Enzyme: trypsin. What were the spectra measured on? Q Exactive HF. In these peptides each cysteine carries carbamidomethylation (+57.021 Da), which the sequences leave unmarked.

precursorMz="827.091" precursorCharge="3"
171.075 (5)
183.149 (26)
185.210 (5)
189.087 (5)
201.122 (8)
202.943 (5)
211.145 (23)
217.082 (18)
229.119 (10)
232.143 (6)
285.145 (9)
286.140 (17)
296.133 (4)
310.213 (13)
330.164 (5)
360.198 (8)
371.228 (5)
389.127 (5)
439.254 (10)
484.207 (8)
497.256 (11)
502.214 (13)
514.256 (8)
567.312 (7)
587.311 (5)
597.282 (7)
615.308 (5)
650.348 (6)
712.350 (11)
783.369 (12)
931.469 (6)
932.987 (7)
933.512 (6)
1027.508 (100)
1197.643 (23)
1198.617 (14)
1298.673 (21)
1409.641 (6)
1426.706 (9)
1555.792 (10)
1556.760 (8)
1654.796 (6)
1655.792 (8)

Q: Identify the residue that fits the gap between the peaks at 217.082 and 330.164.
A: The two peaks differ by 113.082; this matches leucine or isoleucine (L/I), residue mass 113.084.

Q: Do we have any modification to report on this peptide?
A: No reportable modification.

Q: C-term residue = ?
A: Arginine [R].

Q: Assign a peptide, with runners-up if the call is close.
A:
  TDIDGLPIVEQTGLPFASQHQGR (0.99)

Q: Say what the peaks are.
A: 232.143 is y2; 360.198 is y3; 497.256 is y4; 1027.508 is y9; 514.256 is y9^2+; 1298.673 is y12; 1426.706 is y13; 932.987 is y17^2+; 217.082 is b2; 330.164 is b3; 502.214 is b5; 615.308 is b6; 712.350 is b7; 484.207 is b5-H2O; 597.282 is b6-H2O; 189.087 is a2; 183.149 is internal-LP-CO; 201.122 is internal-DI-CO; 211.145 is internal-LP; 229.119 is internal-DI; 286.140 is internal-IDG; 310.213 is internal-PIV; 439.254 is internal-PIVE; 567.312 is internal-PIVEQ

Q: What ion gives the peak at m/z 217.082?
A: The m/z 217.082 peak is b2, meaning the first 2 residues (TD), charge 1+.

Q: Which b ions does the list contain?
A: b2, b3, b5, b6 and b7.

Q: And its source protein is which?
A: N-acetyldiaminopimelate deacetylase (SPD_1922, Q04I78, Streptococcus pneumoniae), residues 68 to 90.